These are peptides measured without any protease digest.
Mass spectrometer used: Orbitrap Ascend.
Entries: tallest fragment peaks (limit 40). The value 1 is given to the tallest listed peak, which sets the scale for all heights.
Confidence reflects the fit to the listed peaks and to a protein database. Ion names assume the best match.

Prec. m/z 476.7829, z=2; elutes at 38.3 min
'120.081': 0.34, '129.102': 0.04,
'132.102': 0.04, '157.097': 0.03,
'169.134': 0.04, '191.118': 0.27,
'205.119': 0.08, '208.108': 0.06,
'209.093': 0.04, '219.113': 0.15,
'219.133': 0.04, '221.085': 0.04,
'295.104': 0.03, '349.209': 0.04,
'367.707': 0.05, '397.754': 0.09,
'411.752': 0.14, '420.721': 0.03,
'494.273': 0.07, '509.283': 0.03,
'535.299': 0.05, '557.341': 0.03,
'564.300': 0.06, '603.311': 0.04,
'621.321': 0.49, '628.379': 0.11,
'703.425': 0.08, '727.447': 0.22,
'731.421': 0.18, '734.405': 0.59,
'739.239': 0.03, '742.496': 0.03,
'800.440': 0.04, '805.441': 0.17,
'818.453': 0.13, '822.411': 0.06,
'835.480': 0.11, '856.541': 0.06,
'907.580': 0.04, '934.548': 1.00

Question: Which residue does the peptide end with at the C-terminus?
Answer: Valine, V.

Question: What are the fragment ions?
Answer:
* 205.119 = y2 +SV
* 557.341 = y5 +RPV
* 628.379 = y6 +A
* 727.447 = y7 +V
* 835.480 = b8
* 208.108 = b2-H2O
* 209.093 = b2-NH3
* 535.299 = b5-NH3
* 731.421 = b7-NH3
* 818.453 = b8-NH3

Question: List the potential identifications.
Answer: QPVARPVSV
ID confidence: 99%
Next best: none found

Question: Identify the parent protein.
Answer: PHD and RING finger domain-containing protein 1 (PHRF1, Q9P1Y6), residues 473 to 481.

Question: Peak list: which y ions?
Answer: y2, y5, y6 and y7.

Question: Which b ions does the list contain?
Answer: b8.

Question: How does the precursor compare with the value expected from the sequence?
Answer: Taking 476.7824 as the calculated m/z, the error equals +1.1 ppm.